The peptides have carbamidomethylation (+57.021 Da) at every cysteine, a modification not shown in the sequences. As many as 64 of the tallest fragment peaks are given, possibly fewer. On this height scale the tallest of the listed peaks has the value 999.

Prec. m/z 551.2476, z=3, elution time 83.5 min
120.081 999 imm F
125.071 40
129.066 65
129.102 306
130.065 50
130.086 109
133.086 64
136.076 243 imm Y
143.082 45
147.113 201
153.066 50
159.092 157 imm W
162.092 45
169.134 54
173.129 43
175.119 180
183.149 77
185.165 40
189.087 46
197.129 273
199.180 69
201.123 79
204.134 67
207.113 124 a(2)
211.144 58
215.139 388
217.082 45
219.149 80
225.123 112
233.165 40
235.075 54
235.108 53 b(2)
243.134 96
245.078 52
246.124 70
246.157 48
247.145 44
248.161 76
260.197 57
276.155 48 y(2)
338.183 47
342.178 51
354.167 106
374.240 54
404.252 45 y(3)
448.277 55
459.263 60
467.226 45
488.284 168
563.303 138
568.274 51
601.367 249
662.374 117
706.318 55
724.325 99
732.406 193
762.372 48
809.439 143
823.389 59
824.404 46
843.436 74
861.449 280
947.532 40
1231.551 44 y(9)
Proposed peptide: FSWDEYEQYKKE [strong]
Chemical formula: C77H102N16O25 | Precursor error: +0.5 ppm | Backbone bonds with an ion: 4 of 11 | Protein match: Interleukin-1 receptor-associated kinase 3 (IRAK3, Q9Y616) | Residues: 585-596 | Residues whose order the peaks leave open: F1-S2, D4-Y9, K11-E12

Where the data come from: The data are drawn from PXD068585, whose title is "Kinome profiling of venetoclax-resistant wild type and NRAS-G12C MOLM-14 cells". The sample was taken from Homo sapiens. Recorded for this sample: strain: MOLM-14; material: cells; genotype: NRAS G12C; extract: multiplexed kinase inhibitor bead enrichment. Enzyme used for proteolysis: trypsin. The fragmentation method was HCD, and the measurements were made on Q Exactive HF.